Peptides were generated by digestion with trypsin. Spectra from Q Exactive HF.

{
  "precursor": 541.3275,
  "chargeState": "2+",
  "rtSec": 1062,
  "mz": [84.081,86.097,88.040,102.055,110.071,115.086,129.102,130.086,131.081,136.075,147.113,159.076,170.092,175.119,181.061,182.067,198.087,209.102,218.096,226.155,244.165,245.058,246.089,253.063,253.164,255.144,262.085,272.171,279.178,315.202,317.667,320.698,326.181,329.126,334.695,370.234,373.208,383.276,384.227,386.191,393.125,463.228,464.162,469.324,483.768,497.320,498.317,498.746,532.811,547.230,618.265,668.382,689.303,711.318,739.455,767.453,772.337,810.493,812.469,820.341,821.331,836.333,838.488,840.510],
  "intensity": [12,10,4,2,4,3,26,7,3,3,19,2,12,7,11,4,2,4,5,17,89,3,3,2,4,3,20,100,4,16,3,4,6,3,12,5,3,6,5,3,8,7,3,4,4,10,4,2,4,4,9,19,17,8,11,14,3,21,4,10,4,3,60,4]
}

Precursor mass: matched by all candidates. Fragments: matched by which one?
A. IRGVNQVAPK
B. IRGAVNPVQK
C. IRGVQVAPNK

Choice A (IRGVNQVAPK). Matched b and y ions per candidate: 9 for A, 3 for B and 2 for C.

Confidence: very high
Assignments:
84.081: imm K-NH3
86.097: imm L/I
129.102: y1-H2O
130.086: y1-NH3
147.113: y1
226.155: y2-H2O
244.165: y2
253.164: b2-NH3
315.202: y3
326.181: b6-NH3++
334.695: b6++
384.227: b7++
532.811: prec-NH3++
668.382: b6
739.455: a7
767.453: b7
810.493: a8
812.469: y8
838.488: b8
Likely co-fragmented peptide: NM(ox)MAAC(cam)DPR/2 at m/z 541.21, with y1 175.119, b2 262.085, y2 272.171, b3 393.125, b4 464.162, y4 547.230, y5 618.265, y6 689.303, y7 820.341